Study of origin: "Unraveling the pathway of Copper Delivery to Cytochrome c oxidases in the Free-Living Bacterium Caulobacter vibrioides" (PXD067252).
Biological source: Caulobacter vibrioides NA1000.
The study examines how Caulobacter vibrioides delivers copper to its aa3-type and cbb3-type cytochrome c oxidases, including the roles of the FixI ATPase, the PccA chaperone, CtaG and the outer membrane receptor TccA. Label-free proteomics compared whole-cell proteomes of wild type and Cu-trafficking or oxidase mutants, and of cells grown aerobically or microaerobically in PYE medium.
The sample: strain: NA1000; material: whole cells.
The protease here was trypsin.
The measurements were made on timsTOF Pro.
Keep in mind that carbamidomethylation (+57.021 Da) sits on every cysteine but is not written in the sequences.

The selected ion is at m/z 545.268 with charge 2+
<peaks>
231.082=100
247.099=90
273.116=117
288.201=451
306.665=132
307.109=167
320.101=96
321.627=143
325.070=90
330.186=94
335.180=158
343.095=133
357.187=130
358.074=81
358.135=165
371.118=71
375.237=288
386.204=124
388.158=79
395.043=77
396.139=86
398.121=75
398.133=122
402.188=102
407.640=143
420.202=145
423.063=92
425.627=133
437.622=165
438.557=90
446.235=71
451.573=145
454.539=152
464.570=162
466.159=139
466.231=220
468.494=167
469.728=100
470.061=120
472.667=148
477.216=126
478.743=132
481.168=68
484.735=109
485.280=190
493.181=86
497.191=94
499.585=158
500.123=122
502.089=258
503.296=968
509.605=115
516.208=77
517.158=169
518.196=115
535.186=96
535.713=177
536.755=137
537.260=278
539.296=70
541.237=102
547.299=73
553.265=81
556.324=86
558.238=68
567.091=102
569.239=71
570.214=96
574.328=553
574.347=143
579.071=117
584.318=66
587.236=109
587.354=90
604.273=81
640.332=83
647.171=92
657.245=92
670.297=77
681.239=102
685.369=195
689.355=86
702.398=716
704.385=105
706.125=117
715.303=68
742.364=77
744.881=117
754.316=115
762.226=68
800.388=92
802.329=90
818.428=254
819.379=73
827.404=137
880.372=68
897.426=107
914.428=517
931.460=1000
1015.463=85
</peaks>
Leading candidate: SANDQAQSLR, firm
Calculated mass: 1088.5210 Da
Intensity explained: 41%
Cleavages seen: 7 of 9
Protein: Methyl-accepting chemotaxis protein (CCNA_01465, A0A0H3C800)
Position in protein: 464-473
Fragment matches: 273.116 is b(3), 288.201 is y(2), 358.135 is int. NDQ, 371.118 is b(4)-NH3, 375.237 is y(3), 466.231 is y(8)++, 485.280 is y(4)-H2O, 503.296 is y(4), 516.208 is b(5), 536.755 is precursor-NH3++, 556.324 is y(5)-H2O, 569.239 is b(6)-H2O, 570.214 is b(6)-NH3, 574.328 is y(5), 587.236 is b(6), 685.369 is y(6)-NH3, 702.398 is y(6), 715.303 is b(7), 800.388 is y(7)-NH3, 802.329 is b(8), 914.428 is y(8)-NH3, 931.460 is y(8)